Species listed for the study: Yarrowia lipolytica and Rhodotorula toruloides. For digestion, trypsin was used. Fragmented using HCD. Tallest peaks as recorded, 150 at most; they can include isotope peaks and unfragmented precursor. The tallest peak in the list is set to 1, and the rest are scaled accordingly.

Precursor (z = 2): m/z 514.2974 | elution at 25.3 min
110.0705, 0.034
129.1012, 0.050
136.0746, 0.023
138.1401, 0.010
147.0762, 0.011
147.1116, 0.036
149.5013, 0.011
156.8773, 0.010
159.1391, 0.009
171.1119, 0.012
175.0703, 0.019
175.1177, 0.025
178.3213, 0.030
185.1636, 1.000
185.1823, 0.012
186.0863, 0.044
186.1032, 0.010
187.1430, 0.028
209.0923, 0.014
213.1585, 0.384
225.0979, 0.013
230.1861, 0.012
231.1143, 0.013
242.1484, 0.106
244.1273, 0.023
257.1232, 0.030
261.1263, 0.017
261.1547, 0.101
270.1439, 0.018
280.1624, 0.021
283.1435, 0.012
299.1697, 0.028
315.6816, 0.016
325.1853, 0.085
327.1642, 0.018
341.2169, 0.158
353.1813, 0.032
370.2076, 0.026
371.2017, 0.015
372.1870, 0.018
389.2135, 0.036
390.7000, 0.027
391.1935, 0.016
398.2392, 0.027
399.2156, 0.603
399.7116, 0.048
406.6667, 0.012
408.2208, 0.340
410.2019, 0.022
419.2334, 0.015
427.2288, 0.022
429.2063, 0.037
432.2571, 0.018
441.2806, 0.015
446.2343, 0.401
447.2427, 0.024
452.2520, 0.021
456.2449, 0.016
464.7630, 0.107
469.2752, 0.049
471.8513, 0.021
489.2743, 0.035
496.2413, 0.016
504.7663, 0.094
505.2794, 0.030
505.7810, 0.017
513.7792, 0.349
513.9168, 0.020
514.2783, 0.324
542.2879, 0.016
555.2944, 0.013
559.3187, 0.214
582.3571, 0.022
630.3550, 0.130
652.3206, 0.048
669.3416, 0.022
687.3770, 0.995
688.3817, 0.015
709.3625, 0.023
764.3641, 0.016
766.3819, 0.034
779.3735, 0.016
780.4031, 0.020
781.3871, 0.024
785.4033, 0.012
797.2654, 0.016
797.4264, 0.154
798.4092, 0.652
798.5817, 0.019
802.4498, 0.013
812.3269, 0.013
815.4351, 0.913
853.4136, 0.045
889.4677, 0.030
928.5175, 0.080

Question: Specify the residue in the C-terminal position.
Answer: Lysine (K).

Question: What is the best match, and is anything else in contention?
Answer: VIQGALGQNK (confidence 99%)

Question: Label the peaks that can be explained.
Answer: 129.10 [y1-H2O+]; 147.11 [y1+]; 171.11 [LG internal]; 185.16 [a2+]; 186.09 [QG internal]; 213.16 [b2+]; 242.15 [IQ internal]; 244.13 [y2-NH3+]; 257.12 [QGA internal]; 261.15 [y2+]; 280.16 [y5++]; 299.17 [IQG internal]; 315.68 [y6++]; 341.22 [b3+]; 370.21 [IQGA internal]; 371.20 [y3-H2O+]; 372.19 [y3-NH3+]; 389.21 [y3+]; 398.24 [b4+]; 399.71 [y8-NH3++]; 408.22 [y8++]; 429.21 [y4-NH3+]; 441.28 [a5+]; 446.23 [y4+]; 452.25 [b5-NH3+]; 456.24 [y9-NH3++]; 464.76 [y9++]; 469.28 [b5+]; 542.29 [y5-NH3+]; 559.32 [y5+]; 582.36 [b6+]; 630.36 [y6+]; 687.38 [y7+]; 688.38 [y7+ isotope]; 798.41 [y8-NH3+]; 815.44 [y8+]; 928.52 [y9+]

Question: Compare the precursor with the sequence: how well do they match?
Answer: From the calculated m/z, 514.2984, an error of -1.9 ppm follows.